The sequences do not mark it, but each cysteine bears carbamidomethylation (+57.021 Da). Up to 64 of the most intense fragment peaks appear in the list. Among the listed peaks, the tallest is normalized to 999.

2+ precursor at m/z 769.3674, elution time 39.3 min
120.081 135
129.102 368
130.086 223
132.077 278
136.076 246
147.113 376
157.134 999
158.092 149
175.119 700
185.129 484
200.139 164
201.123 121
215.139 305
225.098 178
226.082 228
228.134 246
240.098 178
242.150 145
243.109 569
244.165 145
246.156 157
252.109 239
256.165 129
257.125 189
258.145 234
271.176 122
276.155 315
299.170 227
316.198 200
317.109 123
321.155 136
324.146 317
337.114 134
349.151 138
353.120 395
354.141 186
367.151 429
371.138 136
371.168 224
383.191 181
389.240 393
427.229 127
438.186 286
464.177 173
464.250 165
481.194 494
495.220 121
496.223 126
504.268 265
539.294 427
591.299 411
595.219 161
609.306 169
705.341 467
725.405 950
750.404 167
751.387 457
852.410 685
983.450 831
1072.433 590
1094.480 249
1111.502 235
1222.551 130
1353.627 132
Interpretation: ALNQQMFNSDLEK
Probability correct: 99%
Theoretical neutral mass: 1536.7242 Da | Precursor mass error: -2.6 ppm | Intensity explained: 43% | Cleavages seen: 11 of 12 | Precursor neutral mass: 1536.720 Da | Order not fixed by the main ion series: A1-L2
Marked peaks: 120.081 Imm-F | 129.102 y_1-H2O | 130.086 y_1-NH3 | 147.113 y_1 | 157.134 a_2 | 185.129 b_2 | 258.145 y_2-H2O | 271.176 a_3 | 276.155 y_2 | 299.170 b_3 | 317.109 internal NSD | 349.151 internal FNS | 371.168 internal NQQ | 389.240 y_3 | 427.229 b_4 | 464.177 internal FNSD | 504.268 y_4 | 591.299 y_5 | 705.341 y_6 | 852.410 y_7 | 983.450 y_8 | 1094.480 y_9-NH3 | 1111.502 y_9 | 1222.551 y_10-NH3

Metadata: This sample is of Homo sapiens origin. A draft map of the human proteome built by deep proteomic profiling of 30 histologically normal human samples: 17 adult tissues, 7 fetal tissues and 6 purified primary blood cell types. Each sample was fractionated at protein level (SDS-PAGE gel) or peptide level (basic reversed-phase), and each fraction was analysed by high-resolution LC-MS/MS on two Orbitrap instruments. Sample conditions: clinical group: histologically normal; time: adult; material: monocytes; extract: basic reversed-phase peptide fractionation; method: basic reversed-phase fractionation, LTQ Orbitrap Elite; fraction: 06. Fragmented using HCD.